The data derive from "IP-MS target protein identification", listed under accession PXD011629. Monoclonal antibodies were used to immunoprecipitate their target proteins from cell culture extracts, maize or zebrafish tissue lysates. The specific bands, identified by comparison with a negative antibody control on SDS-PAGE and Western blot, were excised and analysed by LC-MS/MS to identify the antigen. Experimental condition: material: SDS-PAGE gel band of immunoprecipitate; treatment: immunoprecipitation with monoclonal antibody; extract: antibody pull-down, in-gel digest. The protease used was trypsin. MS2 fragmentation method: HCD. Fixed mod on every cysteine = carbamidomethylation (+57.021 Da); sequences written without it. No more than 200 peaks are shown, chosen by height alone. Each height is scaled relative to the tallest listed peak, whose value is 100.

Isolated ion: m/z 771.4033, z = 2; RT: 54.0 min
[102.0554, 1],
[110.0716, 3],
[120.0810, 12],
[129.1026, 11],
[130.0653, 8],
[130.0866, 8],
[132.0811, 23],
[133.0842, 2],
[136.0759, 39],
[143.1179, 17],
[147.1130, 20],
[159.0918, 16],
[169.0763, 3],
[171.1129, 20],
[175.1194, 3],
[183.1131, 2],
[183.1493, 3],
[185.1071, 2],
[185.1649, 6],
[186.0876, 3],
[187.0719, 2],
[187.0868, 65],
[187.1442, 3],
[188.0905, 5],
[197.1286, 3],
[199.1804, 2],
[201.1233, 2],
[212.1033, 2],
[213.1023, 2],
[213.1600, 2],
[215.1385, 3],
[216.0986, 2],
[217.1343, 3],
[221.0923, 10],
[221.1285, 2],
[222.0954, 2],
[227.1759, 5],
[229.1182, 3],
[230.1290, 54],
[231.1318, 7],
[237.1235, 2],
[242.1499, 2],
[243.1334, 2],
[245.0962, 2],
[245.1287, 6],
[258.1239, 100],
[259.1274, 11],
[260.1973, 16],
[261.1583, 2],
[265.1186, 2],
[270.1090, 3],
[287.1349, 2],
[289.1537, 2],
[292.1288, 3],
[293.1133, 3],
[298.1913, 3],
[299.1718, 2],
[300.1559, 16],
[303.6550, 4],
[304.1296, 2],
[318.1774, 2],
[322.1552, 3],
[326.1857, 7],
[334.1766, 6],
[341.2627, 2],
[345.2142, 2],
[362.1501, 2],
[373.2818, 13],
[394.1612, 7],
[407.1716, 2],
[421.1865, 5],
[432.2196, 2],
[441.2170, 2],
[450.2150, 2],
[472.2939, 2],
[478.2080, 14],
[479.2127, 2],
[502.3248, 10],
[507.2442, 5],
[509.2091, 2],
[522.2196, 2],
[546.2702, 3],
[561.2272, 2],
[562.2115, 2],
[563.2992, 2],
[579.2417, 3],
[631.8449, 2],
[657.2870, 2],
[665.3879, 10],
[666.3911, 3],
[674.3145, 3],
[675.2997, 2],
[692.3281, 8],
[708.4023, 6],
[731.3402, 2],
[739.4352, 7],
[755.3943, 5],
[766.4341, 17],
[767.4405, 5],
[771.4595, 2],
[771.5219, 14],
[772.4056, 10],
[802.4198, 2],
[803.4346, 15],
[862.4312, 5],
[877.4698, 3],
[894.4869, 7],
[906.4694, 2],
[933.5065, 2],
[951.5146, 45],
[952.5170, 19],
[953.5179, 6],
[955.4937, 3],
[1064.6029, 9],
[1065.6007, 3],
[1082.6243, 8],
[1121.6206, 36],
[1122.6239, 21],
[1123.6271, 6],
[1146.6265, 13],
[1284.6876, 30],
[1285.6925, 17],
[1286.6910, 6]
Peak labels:
mz,ion
102.0554,imm. E
129.1026,y1-H2O
130.0866,y1-NH3
136.0759,imm. Y
143.1179,int. GL-CO
147.1130,y1
159.0918,imm. W
171.1129,int. GL
186.0876,int. GQ
199.1804,int. IL-CO
215.1385,int. EI-CO
221.0923,int. YG
222.0954,int. YG isotope
227.1759,int. IL
230.1290,a2
231.1318,a2 isotope
237.1235,int. TY-CO
243.1334,int. EI
258.1239,b2
259.1274,b2 isotope
260.1973,y2
265.1186,int. TY
287.1349,int. GQT
293.1133,int. YE
299.1718,int. LGQ
334.1766,int. YGL
373.2818,y3
394.1612,int. TYE
407.1716,int. WYG
421.1865,b3
450.2150,a4
478.2080,b4
479.2127,b4 isotope
502.3248,y4
507.2442,int. TYEI
522.2196,int. QTYE
665.3879,y5
666.3911,y5 isotope
766.4341,y6
767.4405,y6 isotope
877.4698,y7-NH3
894.4869,y7
933.5065,y8-H2O
951.5146,y8
952.5170,y8 isotope
953.5179,y8 2nd isotope
1064.6029,y9
1065.6007,y9 isotope
1121.6206,y10
1122.6239,y10 isotope
1123.6271,y10 2nd isotope
1284.6876,y11
1285.6925,y11 isotope
1286.6910,y11 2nd isotope
Shortlist:
#1 AWYGLGQTYEILK - 0.99
Elemental formula: C74H108N16O20
Explained intensity: 66%
Bond coverage: 11 of 12
Order not shown by the fragments: A1-W2